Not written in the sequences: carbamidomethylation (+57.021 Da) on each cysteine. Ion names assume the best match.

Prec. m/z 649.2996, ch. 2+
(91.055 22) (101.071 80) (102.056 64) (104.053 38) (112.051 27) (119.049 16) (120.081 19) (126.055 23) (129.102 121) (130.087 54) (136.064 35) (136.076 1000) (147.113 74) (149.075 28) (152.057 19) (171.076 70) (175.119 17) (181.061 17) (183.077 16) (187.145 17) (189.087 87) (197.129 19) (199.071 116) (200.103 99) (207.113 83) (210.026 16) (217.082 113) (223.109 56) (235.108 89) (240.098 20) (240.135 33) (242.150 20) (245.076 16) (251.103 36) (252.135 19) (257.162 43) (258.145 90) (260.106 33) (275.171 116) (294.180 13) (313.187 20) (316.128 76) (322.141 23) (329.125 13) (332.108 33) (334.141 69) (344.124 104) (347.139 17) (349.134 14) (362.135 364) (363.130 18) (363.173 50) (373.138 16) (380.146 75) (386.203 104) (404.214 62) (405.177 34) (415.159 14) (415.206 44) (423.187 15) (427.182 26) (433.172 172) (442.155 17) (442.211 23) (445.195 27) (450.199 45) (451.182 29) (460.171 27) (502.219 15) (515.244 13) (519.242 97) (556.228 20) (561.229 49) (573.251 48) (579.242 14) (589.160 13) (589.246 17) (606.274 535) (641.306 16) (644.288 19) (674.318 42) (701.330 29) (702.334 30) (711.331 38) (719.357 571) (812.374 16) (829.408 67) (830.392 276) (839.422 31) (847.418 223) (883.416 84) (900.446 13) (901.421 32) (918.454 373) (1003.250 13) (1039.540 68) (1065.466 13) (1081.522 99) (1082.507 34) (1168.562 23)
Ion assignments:
- 147.113: y1
- 275.171: y2
- 404.214: y3
- 519.242: y4
- 606.274: y5
- 719.357: y6
- 847.418: y7
- 918.454: y8
- 1081.522: y9
- 217.082: b2
- 380.146: b3
- 451.182: b4
- 579.242: b5
- 129.102: y1-H2O
- 130.087: y1-NH3
- 257.162: y2-H2O
- 258.145: y2-NH3
- 386.203: y3-H2O
- 502.219: y4-NH3
- 589.246: y5-NH3
- 702.334: y6-NH3
- 829.408: y7-H2O
- 830.392: y7-NH3
- 415.206: y7-H2O(2+)
- 900.446: y8-H2O
- 901.421: y8-NH3
- 199.071: b2-H2O
- 362.135: b3-H2O
- 433.172: b4-H2O
- 561.229: b5-H2O
- 674.318: b6-H2O
- 102.056: a1
- 189.087: a2
- 423.187: a4
- 200.103: internal AQ
- 207.113: internal YA-CO
- 223.109: internal SY-CO
- 235.108: internal YA
- 242.150: internal QL
- 245.076: internal DE
- 251.103: internal SY
- 313.187: internal AQL
- 322.141: internal SYA
- 332.108: internal SDE
- 373.138: internal DEQ
- 445.195: internal LSDE
- 450.199: internal SYAQ
- 460.171: internal SDEQ
- 101.071: imm. Q
- 136.076: imm. Y
Best candidate: ESYAQLSDEQK (confidence 99%)
PTMs: none
Elemental formula: C54H84N14O23
Mass error: +1.0 ppm
Bond coverage: 9 of 10
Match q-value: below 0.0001
Taxon: Staphylococcus aureus
Residues the ladder does not order: E1-S2
Probably mixed in: MQSIKSNESFK [z=2] - b2 260.106, y2 294.180, b3 347.139, y6 711.331, y7 839.422, y9 1039.540

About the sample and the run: The sample is from Staphylococcus aureus. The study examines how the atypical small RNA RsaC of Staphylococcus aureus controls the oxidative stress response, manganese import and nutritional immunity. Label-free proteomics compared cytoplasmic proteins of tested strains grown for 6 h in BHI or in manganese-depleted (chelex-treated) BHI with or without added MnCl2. Enzyme: trypsin.